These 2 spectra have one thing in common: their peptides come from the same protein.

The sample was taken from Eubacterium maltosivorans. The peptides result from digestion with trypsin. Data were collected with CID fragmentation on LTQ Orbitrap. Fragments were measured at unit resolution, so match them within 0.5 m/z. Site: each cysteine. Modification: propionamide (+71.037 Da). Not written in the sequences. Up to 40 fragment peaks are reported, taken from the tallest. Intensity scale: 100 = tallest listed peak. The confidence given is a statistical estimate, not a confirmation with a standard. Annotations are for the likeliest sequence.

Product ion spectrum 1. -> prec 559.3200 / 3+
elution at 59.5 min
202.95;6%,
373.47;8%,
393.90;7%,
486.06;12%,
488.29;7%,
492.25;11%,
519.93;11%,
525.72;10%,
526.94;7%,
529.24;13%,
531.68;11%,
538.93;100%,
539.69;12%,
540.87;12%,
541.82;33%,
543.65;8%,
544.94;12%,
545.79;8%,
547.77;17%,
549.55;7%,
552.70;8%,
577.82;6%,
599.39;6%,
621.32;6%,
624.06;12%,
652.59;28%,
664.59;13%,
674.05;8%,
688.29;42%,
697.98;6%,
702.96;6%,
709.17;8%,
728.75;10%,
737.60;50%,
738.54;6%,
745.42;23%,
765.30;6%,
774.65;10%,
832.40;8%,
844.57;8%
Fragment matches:
* 488.29 = y4
* 745.42 = y6 +KE
* 844.57 = y7 +V
* 624.06 = y11++
* 688.29 = y12++ +K
* 737.60 = y13++ +V
* 492.25 = y13+++
* 525.72 = y14+++ +T
* 202.95 = b2 +TT
* 832.40 = b8
* 652.59 = b12++
* 709.17 = b13++ +L
* 765.30 = b14++ +L
* 599.39 = y5-H2O
* 373.47 = y6++ or y3
Peptide call: TTVKDSSLVKEDLLK (prob. 99%)

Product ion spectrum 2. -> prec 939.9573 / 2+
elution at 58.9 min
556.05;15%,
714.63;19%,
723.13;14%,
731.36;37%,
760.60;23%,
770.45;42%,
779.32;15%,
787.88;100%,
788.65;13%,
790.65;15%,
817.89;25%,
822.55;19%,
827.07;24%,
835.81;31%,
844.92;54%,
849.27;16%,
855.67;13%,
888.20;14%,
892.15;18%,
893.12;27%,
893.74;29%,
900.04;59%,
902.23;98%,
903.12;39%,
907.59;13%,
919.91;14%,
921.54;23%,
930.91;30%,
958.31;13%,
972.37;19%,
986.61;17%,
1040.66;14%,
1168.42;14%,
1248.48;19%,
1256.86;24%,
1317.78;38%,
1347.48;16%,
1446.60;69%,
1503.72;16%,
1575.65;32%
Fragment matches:
* 893.12 = y8
* 827.07 = y16++
* 770.45 = b8
* 986.61 = b10 +TD
* 1248.48 = b12 +M[Oxidation]D
* 1347.48 = b13 +V
* 1446.60 = b14 +V
* 1575.65 = b15 +E
* 844.92 = b16++ +I
* 817.89 = y16-H2O++
* 930.91 = parent-H2O++
Peptide call: ILAKGDATTDM[Oxidation]DVVEIDG (prob. 99%)

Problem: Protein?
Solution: PTS glucose transporter subunit IIA (CPZ25_020425, A0A4P9CF28).

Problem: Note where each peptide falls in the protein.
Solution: TTVKDSSLVKEDLLK (514-528), ILAKGDATTDMDVVEIDG (726-743).

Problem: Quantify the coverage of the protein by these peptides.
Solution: 33 of 743 amino acid residues (4%).